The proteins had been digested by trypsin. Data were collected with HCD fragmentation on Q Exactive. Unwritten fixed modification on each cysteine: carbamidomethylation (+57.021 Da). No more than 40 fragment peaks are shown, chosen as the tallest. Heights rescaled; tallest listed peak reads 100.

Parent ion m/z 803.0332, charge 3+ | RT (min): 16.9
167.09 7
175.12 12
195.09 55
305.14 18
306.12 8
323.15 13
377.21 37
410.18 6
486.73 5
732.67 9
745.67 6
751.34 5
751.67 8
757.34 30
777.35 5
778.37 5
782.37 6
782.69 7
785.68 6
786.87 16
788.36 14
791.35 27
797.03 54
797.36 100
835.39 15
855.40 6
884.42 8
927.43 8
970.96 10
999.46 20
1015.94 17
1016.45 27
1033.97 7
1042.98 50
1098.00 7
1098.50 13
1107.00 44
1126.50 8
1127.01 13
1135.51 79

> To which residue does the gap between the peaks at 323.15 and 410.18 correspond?
Gap 87.03: serine (S), residue mass 87.03.

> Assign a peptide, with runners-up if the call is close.
HGQSGSSGHGRQGTTHGQTGDTTR (0.99)

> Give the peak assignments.
a2+ (167.09), y1+ (175.12), b2+ (195.09), b3-H2O+ (305.14), b3-NH3+ (306.12), b3+ (323.15), y3+ (377.21), b4+ (410.18), y9++ (486.73), y23+++ (757.34), y7+ (778.37), y15++ (786.87), precursor-H2O+++ (797.03), precursor-NH3+++ (797.36), y8+ (835.39), y16++ (855.40), y18++ (927.43), y20++ (999.46), b21++ (1015.94), b21++ 13C (1016.45), y21-H2O++ (1033.97), y21++ (1042.98), y22-H2O++ (1098.00), y22-NH3++ (1098.50), y22++ (1107.00), y23-H2O++ (1126.50), y23-NH3++ (1127.01), y23++ (1135.51)